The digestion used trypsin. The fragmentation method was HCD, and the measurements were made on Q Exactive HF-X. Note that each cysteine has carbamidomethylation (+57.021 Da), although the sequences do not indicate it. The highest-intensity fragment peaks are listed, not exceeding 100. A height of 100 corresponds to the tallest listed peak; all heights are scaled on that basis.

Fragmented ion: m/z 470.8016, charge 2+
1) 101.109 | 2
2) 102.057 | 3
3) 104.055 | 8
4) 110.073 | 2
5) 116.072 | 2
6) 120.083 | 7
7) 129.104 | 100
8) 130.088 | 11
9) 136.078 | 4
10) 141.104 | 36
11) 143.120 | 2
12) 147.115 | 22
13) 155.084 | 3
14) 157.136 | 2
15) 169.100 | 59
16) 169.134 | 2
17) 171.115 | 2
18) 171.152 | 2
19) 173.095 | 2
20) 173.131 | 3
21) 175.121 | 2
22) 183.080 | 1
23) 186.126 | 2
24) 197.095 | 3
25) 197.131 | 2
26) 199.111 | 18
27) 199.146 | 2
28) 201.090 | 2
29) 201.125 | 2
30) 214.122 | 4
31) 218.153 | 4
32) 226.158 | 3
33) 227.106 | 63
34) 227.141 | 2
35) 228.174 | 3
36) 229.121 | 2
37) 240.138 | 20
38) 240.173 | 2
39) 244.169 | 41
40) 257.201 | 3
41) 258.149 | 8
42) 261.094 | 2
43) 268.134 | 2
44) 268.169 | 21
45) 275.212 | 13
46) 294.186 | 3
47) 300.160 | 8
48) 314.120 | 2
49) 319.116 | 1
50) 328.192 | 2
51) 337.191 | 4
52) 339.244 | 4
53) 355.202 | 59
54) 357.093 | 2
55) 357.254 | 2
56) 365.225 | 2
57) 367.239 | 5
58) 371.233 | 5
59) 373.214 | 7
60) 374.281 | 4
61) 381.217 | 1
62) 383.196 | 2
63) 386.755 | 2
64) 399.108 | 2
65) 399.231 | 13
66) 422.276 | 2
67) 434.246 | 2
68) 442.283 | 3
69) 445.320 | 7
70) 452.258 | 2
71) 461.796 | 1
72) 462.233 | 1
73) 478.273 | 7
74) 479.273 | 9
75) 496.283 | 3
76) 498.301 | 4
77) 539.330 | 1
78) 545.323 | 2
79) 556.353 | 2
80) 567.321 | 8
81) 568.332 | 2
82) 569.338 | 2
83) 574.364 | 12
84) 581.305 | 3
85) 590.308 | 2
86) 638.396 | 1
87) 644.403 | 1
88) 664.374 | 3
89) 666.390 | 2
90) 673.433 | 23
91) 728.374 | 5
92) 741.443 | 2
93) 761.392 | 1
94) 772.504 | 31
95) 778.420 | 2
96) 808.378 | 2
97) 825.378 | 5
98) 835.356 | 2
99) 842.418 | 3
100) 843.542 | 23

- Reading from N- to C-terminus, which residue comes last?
  Lysine, i.e. K.

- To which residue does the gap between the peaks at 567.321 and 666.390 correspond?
  Subtraction gives 99.069, which matches the residue mass of valine (V) (99.068).

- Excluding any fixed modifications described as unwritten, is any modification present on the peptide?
  Modifications to report: none.

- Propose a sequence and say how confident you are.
  PAVVEAVKK
P(correct): 0.99
Other contenders: n/a

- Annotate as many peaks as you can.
  - y1-H2O, 129.104
- b2, 169.100
- a2, 141.104
- y7, 772.504
- y6, 673.433
- y8, 843.542
- y1, 147.115
- b3, 268.169
- internal AVVE, 399.231
- y2, 275.212
- y5, 574.364
- y1-NH3, 130.088
- b6, 567.321
- internal VEA, 300.160
- b5-H2O, 478.273
- y4, 445.320
- b4, 367.239
- a4, 339.244
- y3, 374.281
- y2-H2O, 257.201
- b5, 496.283
- imm(E), 102.057
- b7, 666.390
- y3-NH3, 357.254
- y5-H2O, 556.353
- imm(K), 101.109
- y8²⁺, 422.276
- y7²⁺, 386.755
- a3, 240.173
- internal VVE, 328.192
- prec-H2O²⁺, 461.796
- a7, 638.396
- a6, 539.330